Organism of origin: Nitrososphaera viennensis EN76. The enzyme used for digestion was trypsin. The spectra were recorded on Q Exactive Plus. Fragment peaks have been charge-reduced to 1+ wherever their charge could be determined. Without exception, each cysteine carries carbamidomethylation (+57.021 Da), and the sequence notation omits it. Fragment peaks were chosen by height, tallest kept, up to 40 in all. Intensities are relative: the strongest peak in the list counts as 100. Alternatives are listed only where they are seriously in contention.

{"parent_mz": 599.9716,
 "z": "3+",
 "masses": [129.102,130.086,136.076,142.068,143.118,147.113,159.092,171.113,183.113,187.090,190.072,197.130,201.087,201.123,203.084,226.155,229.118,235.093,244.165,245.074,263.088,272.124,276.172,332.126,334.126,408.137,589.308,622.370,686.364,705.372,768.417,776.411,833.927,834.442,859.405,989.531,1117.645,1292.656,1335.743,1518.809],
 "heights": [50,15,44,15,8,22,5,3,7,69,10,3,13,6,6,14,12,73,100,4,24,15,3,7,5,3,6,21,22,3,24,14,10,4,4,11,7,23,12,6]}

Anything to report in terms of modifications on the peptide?
Nope.

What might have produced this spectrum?
MMAEAFKNFEKQVPK, 0.99

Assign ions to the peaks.
129.102 = y1-H2O; 130.086 = y1-NH3; 147.113 = y1; 197.130 = internal VP; 201.087 = internal AE; 203.084 = internal MA; 226.155 = y2-H2O; 235.093 = a2; 244.165 = y2; 245.074 = b2-H2O; 263.088 = b2; 272.124 = internal AEA; 276.172 = internal FK; 332.126 = internal MAE; 334.126 = b3; 768.417 = y13²⁺; 833.927 = y14²⁺; 989.531 = y8; 1117.645 = y9; 1335.743 = y11; 1518.809 = y13-NH3

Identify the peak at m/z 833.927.
The peak at m/z 833.927 is assigned to y14²⁺, which represents the last 14 residues (MAEAFKNFEKQVPK), charge 2+.